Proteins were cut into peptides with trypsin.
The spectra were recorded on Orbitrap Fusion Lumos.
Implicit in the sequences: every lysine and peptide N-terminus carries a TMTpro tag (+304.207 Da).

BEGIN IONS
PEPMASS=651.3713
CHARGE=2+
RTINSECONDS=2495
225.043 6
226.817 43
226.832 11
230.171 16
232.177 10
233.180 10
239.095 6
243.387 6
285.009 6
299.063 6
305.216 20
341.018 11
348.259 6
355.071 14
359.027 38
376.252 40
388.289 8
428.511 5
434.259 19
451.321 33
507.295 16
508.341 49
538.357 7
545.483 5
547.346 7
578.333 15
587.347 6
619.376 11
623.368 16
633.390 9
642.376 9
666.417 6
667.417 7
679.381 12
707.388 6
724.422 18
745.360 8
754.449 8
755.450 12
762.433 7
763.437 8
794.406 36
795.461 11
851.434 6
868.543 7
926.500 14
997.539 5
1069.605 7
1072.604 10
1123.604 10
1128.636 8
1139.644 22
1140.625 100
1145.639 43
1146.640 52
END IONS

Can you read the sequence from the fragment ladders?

The precursor's neutral mass is 1300.728 Da, given m/z 651.3713 and charge 2+.

y series, C-terminal end first, starting from the mass of water plus a proton (19.018):
y1 451.321: +432.303 = K(+304.21)
y2 508.341: +57.020 = G
y3 623.368: +115.027 = a mass that would fit D
y4 724.422: +101.054 = T
y5 795.461: +71.039 = A
y6 926.500: +131.039 = M
What is left from the last y ion to MH+: 375.24 = A with the terminal +304.21

b ladder from the N-terminus, baseline proton = 1.007:
b1 376.252: +375.245 = A with the terminal +304.21
b2 507.295: +131.043 = M
b3 578.333: +71.038 = A
b4 679.381: +101.048 = T
b5 794.406: +115.025 = a mass that would fit D
b6 851.434: +57.028 = G
Remaining mass between the last b ion and MH+ - H2O: 432.29 = K(+304.21)

The steps fix AMAT[gap 115.025]GK, where a mass stands for residues that they leave open.

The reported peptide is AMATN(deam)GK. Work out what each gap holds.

115.025 = N(deam) (calculated 115.027)
Its calculated mass is 1300.731 Da, and the precursor gives 1300.728.

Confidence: 99%
Marked peaks: intact tag (305.22); a1 (348.26); b1 (376.25); y1 (451.32); b2 (507.30); y2 (508.34); b3 (578.33); y3 (623.37); precursor-H2O^2 (642.38); b4 (679.38); y4-NH3 (707.39); y4 (724.42); b5 (794.41); y5 (795.46); b6 (851.43); y6 (926.50)